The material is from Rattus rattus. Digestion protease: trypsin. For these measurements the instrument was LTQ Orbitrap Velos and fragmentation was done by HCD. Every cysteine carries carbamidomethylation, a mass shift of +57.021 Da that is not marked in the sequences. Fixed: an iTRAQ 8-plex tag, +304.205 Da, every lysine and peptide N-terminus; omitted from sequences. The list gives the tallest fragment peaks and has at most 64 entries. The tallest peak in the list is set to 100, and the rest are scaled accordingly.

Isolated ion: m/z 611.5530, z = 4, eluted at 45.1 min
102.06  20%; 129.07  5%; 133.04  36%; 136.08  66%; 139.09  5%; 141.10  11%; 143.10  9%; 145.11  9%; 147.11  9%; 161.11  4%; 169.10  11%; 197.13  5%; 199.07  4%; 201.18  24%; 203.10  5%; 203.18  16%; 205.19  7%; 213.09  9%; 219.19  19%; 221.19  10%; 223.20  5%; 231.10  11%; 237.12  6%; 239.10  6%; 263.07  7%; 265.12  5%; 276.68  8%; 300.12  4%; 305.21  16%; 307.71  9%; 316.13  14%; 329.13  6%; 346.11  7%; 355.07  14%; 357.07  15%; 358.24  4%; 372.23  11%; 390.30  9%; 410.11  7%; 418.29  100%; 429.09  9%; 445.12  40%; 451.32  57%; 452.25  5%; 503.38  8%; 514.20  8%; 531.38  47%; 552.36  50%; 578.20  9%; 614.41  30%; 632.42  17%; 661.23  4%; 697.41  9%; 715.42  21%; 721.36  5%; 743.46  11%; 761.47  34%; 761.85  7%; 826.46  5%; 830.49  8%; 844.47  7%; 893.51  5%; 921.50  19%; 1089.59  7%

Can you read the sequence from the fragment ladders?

Precursor: m/z 611.5530; charge: 4+; neutral mass: 2442.183 Da.

y ions: C-terminus first, starting mass water plus a proton (19.018):
y1 451.32: +432.30 = K(+304.21)
y2 552.36: +101.04 = T
y3 715.42: +163.06 = Y
y4 844.47: +129.05 = E
MH+ - last y ion: 1598.72 = an unresolved gap

b ions read from the N-terminal end; the starting point is a proton (1.007):
b1 418.29: +417.28 = L/I with the terminal +304.21
b2 531.38: +113.09 = L/I
b3 632.42: +101.04 = T
b4 761.47: +129.05 = E
b5 921.50: +160.03 = C(+57.02)
b7 1089.59: +168.09 = a gap consistent with A + P

The complement of y 844.47 lies 510.14 from b 1089.59: an unresolved gap

These steps get as far as LLTEC[168.09][510.14]EYTK, leaving the gaps open. L = Leu or Ile.

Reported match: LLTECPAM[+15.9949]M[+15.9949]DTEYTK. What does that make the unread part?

PA accounts for the 168.09 gap (calc. 168.090).
M[+15.9949]M[+15.9949]DT accounts for the 510.14 gap (calc. 510.145).
The whole peptide comes to 2442.194 Da, against 2442.183 measured.

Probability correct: 99%
Interpreted peaks: immonium E = 102.06, immonium C(cam) = 133.04, immonium Y = 136.08, int. PA-CO = 141.10, int. PA = 169.10, int. TE-CO = 203.10, int. TE-H2O = 213.09, int. TE = 231.10, int. YT-CO = 237.12, int. M[+15.9949]D = 263.07, int. YT = 265.12, y2^2+ = 276.68, cleaved tag = 305.21, int. PAM[+15.9949] = 316.13, int. CPA = 329.13, a1 = 390.30, int. M[+15.9949]M[+15.9949]D = 410.11, b1 = 418.29, y1 = 451.32, a2 = 503.38, b2 = 531.38, y2 = 552.36, int. PAM[+15.9949]M[+15.9949]D = 578.20, b3-H2O = 614.41, b3 = 632.42, y3-H2O = 697.41, y3 = 715.42, b4-H2O = 743.46, b4 = 761.47, y10^2+ = 761.85, y4-H2O = 826.46, y4 = 844.47, a5 = 893.51, b5 = 921.50, b7 = 1089.59